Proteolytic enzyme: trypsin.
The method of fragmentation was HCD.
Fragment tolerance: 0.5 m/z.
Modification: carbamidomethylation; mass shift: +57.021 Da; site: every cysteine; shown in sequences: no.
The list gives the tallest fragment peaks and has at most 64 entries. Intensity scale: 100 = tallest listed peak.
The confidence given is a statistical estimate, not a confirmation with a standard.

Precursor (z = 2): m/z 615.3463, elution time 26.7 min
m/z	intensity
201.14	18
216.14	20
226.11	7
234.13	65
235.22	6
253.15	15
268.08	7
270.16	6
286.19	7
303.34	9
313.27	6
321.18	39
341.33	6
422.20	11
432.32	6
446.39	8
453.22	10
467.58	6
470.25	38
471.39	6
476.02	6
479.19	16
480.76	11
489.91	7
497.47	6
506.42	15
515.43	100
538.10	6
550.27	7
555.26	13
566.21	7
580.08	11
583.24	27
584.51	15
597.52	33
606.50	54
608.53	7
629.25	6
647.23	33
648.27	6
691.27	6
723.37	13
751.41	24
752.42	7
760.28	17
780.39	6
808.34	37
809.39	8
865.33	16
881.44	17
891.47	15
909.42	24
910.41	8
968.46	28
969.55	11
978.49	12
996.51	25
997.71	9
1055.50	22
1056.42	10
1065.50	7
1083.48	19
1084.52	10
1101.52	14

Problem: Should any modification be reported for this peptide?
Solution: No modifications to list.

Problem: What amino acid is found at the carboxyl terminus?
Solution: K = lysine.

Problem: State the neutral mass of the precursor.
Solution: Computed: 1228.678 Da. Method: (m/z − 1.00728) × 2.

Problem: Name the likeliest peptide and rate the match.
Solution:
- AELRLPAGTSSK (high, 99%)

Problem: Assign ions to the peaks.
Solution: 201.14 [b2] | 216.14 [y2-H2O] | 234.13 [y2] | 286.19 [a3] | 321.18 [y3] | 422.20 [y4] | 453.22 [b4-NH3] | 470.25 [b4] | 471.39 [b4 iso1] | 479.19 [y5] | 506.42 [y10-H2O++] | 515.43 [y10++] | 550.27 [y6] | 555.26 [a5] | 566.21 [b5-NH3] | 583.24 [b5] | 606.50 [precursor-H2O++] | 629.25 [y7-H2O] | 647.23 [y7] | 648.27 [y7 iso1] | 723.37 [a7] | 751.41 [b7] | 752.42 [b7 iso1] | 760.28 [y8] | 780.39 [a8] | 808.34 [b8] | 809.39 [b8 iso1] | 881.44 [a9] | 891.47 [b9-H2O] | 909.42 [b9] | 910.41 [b9 iso1] | 968.46 [a10] | 978.49 [b10-H2O] | 996.51 [b10] | 1055.50 [a11] | 1065.50 [b11-H2O] | 1083.48 [b11] | 1084.52 [b11 iso1]

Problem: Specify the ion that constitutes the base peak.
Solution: The signal at m/z 515.43 is annotated y10++: the last 10 residues (LRLPAGTSSK), charge 2+.

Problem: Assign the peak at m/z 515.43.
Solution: m/z 515.43 corresponds to y10++, i.e. the last 10 residues (LRLPAGTSSK), charge 2+.